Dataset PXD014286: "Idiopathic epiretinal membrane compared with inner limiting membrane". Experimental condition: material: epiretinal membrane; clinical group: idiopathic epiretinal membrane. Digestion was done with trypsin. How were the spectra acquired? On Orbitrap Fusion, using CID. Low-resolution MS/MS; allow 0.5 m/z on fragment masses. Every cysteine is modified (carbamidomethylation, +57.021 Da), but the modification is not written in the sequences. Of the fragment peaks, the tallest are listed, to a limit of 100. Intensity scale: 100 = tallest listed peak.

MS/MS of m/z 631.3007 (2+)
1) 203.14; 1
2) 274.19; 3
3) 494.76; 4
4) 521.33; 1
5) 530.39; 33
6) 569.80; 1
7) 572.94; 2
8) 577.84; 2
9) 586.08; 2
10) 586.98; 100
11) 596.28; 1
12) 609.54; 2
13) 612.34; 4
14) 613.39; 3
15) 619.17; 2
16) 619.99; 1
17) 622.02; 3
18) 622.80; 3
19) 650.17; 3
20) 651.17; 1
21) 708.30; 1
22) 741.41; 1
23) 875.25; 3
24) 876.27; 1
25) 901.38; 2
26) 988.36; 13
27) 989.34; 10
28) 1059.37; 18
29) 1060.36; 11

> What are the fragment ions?
203.14: y2
274.19: y3
612.34: y7
650.17: b5
875.25: b8
988.36: b9
1059.37: b10
651.17: b5 M+1
876.27: b8 M+1
989.34: b9 M+1
1060.36: b10 M+1

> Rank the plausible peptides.
CTVCEGPAIAIA
Confidence: 0.99

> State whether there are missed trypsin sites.
Missed sites: 0.

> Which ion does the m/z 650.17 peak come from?
Ion b5 is the peak at m/z 650.17: the first 5 residues (CTVCE), charge 1+.

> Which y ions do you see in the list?
y2, y3 and y7.